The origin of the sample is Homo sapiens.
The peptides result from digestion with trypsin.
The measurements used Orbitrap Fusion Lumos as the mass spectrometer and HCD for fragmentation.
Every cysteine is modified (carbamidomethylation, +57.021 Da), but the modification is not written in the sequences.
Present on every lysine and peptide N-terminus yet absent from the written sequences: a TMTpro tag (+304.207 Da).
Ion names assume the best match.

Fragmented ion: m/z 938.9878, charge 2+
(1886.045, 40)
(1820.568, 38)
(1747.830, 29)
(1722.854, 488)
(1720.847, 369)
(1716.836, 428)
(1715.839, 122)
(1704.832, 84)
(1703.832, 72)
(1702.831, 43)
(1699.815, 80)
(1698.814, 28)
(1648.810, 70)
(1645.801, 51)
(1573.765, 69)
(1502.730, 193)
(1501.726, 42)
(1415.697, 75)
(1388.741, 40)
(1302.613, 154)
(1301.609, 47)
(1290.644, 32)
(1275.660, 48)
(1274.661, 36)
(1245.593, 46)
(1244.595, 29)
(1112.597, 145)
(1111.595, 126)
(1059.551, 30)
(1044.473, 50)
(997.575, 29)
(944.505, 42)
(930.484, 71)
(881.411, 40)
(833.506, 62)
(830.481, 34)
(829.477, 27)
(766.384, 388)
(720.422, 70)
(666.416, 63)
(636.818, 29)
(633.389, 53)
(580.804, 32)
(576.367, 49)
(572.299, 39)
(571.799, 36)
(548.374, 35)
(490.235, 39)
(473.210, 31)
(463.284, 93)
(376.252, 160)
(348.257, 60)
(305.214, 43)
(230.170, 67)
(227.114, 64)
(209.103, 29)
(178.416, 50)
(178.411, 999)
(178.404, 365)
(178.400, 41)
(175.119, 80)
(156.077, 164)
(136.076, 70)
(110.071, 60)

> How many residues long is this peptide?
A total of 14 residues.

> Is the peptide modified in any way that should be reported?
Modifications to report: none.

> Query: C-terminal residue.
Arginine [R].

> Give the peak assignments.
175.119 = y1 +R | 490.235 = y4 +NSN | 766.384 = y6 +YI | 881.411 = y7 +D | 1044.473 = y8 +Y | 1244.595 = y10 +SL | 1301.609 = y11 +G | 1501.726 = y13 +SL | 376.252 = b1 +A | 463.284 = b2 +S | 576.367 = b3 +L | 633.389 = b4 +G | 720.422 = b5 +S | 833.506 = b6 +L | 1111.595 = b8 +YD | 1274.661 = b9 +Y | 473.210 = y4-NH3 | 348.257 = a1 | 548.374 = a3 | 930.484 = prec-NH3 2+ | 136.076 = imm. Y | 305.214 = whole tag | 1112.597 = b8 iso1 | 1275.660 = b9 iso1

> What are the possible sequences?
ASLGSLYDYINSNR 0.99

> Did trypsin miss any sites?
It has none.

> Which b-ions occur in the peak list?
b1, b2, b3, b4, b5, b6, b8 and b9.

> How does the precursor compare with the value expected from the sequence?
The calculated m/z is 938.9898, so the error is -2.2 ppm.

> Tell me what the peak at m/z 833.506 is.
The ion b6 accounts for m/z 833.506: the first 6 residues (ASLGSL), charge 1+.